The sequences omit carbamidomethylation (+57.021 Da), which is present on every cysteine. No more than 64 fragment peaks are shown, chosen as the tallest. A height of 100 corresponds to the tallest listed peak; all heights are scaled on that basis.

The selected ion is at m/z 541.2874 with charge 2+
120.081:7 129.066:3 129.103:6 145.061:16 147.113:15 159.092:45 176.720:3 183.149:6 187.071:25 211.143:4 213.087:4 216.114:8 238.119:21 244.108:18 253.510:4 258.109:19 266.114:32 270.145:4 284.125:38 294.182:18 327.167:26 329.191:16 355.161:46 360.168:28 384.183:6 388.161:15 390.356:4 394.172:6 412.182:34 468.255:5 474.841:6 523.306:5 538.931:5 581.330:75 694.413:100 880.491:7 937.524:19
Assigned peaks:
147.113	y1
294.182	y2
581.330	y5
694.413	y6
880.491	y7
937.524	y8
145.061	b2
388.161	b4
129.103	y1-H2O
360.168	a4
216.114	int. GW-CO
244.108	int. GW
120.081	imm. F
159.092	imm. W
Proposed peptides:
1. SGGWISSLFK 0.99
Explained intensity: 54% | Bond coverage: 6 of 9 | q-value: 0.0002 | Measured neutral mass: 1080.560 Da | Order taken from the database: S1-G2, S6-L8

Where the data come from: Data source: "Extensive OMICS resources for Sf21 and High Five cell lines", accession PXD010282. Species listed for the study: Spodoptera frugiperda and Trichoplusia ni. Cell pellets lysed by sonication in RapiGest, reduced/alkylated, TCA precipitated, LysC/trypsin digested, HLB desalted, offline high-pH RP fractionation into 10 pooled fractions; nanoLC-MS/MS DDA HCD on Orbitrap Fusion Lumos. Proteolytic enzyme: trypsin. Peaks come from MaxQuant's processed lists, in which most multiply charged fragments are given as 1+.